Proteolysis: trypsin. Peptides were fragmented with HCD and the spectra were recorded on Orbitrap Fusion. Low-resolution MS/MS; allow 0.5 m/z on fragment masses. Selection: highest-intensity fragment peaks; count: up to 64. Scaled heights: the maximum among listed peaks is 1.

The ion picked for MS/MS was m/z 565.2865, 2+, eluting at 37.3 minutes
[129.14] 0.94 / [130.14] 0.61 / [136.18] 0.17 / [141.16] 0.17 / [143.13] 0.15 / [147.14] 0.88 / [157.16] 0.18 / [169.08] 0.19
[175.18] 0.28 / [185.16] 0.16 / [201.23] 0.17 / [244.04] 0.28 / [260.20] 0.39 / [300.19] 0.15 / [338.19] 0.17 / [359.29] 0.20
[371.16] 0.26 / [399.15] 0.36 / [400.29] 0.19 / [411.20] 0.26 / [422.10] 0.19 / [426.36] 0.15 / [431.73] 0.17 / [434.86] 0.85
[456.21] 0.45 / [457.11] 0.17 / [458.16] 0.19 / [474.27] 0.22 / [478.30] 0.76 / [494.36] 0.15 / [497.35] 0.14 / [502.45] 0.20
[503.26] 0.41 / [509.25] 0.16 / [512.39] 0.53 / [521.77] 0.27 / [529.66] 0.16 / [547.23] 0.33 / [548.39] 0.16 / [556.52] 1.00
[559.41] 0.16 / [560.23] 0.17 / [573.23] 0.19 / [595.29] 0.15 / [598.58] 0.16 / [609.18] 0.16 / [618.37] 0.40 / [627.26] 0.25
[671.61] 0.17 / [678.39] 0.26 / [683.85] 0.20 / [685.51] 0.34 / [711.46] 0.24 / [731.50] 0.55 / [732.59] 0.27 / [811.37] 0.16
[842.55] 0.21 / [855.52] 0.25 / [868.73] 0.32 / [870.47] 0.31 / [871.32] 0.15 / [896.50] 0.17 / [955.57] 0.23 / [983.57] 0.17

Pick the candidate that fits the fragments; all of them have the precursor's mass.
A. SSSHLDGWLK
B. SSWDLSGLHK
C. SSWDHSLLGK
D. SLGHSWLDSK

Best fit: A
Number of matched b and y ions: 17 for A, 6 for B, 6 for C and 5 for D.

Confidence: 99%
Fragment assignments: 556.52 = p-H2O 2+ | 129.14 = y1-H2O | 147.14 = y1 or a2 | 434.86 = y7 2+ | 478.30 = y8 2+ | 731.50 = y6 | 512.39 = b5 | 503.26 = y4 | 618.37 = y5 | 260.20 = y2 | 399.15 = b4 | 868.73 = y7 | 870.47 = b8 | 244.04 = b3-H2O | 175.18 = b2 | 732.59 = y6 M+1 | 521.77 = y9 2+ | 371.16 = a4 | 627.26 = b6 | 955.57 = y8 | 157.16 = b2-H2O | 983.57 = b9 | 871.32 = b8 M+1 | 494.36 = b5-H2O